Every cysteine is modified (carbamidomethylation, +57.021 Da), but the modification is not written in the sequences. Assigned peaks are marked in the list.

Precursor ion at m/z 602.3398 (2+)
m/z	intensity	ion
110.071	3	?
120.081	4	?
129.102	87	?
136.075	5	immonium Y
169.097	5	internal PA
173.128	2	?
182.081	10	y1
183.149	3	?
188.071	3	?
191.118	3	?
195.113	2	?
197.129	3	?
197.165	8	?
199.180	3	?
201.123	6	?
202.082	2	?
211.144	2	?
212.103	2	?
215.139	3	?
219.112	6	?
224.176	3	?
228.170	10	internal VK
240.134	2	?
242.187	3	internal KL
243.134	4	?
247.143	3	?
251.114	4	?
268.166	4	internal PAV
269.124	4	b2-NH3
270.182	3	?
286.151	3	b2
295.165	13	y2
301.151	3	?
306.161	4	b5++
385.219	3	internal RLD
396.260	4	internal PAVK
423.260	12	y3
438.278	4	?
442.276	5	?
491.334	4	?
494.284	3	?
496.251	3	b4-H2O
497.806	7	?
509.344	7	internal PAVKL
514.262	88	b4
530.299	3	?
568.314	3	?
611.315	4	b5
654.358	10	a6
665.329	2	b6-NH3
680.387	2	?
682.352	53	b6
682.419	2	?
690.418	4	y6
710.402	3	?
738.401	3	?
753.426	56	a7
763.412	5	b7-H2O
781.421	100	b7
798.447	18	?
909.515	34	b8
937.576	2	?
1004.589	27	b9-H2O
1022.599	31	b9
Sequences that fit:
1) ERLDPAVKLY, probability 0.99
Modified residues: none
Elemental formula: C55H90N14O16
Error: -0.7 ppm
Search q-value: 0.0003
Order taken from the database: E1-R2, L3-D4

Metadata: The sample was sourced from Caenorhabditis elegans. The peptides result from digestion with chymotrypsin.